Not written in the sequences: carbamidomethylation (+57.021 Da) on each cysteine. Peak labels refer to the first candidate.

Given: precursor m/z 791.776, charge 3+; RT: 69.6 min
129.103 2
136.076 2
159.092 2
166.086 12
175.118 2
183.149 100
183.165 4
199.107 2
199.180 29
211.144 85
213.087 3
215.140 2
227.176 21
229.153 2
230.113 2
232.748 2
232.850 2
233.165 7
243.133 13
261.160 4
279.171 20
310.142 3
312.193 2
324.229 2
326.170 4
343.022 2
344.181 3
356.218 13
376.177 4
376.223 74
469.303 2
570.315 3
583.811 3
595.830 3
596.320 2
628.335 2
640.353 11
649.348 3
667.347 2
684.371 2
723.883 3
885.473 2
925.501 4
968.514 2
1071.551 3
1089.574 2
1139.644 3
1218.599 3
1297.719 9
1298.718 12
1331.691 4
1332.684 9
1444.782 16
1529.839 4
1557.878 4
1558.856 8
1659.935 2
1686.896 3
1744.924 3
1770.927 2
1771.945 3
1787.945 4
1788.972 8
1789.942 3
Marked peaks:
- 166.09: y1+
- 279.17: y2+
- 376.22: y3+
- 227.18: b2+
- 356.22: b3+
- 469.30: b4+
- 925.50: b8+
- 1139.64: b10+
- 1297.72: b12+
- 1444.78: b13+
- 1557.88: b14+
- 1686.90: b15+
- 1787.95: b16+
- 261.16: y2-H2O+
- 640.35: b12-H2O++
- 1770.93: b16-NH3+
- 885.47: b16-H2O++
- 199.18: a2+
- 183.15: int(PI-CO)
- 199.11: int(TP)
- 211.14: int(PI)
- 215.14: int(LT)
- 243.13: int(IE)
- 312.19: int(TPI)
- 324.23: int(IPL)
- 326.17: int(IET-H2O)
- 344.18: int(IET)
- 1298.72: b12+ isotope
- 1771.95: b16-NH3+ isotope
Hits:
- IIEIEGNRLTSAFIETPIPLF [99%]
Molecular formula: C111H177N25O32 | Explained intensity: 80% | From protein: Filensin (BFSP1, Q12934) | Location: 312-332 | Protein's organism: Homo sapiens | Measured neutral mass: 2372.306 Da | Specificity: one end was not made by the enzyme

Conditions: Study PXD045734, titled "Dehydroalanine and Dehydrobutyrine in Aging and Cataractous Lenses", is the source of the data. organism=Homo sapiens. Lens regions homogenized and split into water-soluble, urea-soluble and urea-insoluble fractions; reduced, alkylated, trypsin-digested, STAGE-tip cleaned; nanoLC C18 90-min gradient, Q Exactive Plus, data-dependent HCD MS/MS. Sample conditions: material: lens fiber cells; extract: urea-insoluble fraction; lens region: inner nucleus. For digestion, trypsin was used. Method used for fragmentation: HCD.